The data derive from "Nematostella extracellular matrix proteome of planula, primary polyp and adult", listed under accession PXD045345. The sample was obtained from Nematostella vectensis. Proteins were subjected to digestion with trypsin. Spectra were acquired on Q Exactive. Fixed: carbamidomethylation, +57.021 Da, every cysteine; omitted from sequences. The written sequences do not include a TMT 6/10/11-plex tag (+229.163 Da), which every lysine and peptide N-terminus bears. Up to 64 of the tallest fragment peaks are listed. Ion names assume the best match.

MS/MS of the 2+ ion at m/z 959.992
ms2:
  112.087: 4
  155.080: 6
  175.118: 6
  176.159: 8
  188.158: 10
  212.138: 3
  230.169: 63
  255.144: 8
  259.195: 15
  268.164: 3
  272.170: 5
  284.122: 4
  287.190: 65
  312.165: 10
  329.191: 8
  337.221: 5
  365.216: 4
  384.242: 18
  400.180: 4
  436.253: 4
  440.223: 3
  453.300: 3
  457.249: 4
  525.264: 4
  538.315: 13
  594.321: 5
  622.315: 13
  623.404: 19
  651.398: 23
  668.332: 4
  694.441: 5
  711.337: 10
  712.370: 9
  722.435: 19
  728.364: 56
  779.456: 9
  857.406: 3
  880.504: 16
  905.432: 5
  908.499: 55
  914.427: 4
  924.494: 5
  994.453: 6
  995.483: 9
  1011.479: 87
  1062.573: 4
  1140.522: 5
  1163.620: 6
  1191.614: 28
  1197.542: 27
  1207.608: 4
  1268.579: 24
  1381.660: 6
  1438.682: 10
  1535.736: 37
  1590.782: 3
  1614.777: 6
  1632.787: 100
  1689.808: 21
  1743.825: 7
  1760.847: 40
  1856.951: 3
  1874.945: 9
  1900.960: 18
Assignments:
175.118: y1 +R
272.170: y2 +P
329.191: y3 +G
457.249: y4 +Q
728.364: y7 +P[+15.9949]GT
857.406: y8 +E
914.427: y9 +G
1011.479: y10 +P
1140.522: y11 +E
1197.542: y12 +G
1268.579: y13 +A
1381.660: y14 +L
1438.682: y15 +G
1535.736: y16 +P
1632.787: y17 +P
287.190: b1 +G
384.242: b2 +P
538.315: b4 +PG
651.398: b5 +L
722.435: b6 +A
779.456: b7 +G
908.499: b8 +E
1062.573: b10 +PG
1191.614: b11 +E
1590.782: b15
255.144: y2-NH3
312.165: y3-NH3
440.223: y4-NH3
711.337: y7-NH3
994.453: y10-NH3
1614.777: y17-H2O
259.195: a1
453.300: a3
623.404: a5
694.441: a6
880.504: a8
1163.620: a11
155.080: int PG
268.164: int PGL
284.122: int GEP
365.216: int PPGL
400.180: int P[+15.9949]GTQ
436.253: int PPGLA
525.264: int PGLAGE
112.087: immonium R-NH3
230.169: cleaved tag
Candidate: GPPGLAGEPGEP[+15.9949]GTQGPR (confidence 70%)
Observed mass: 1917.969 Da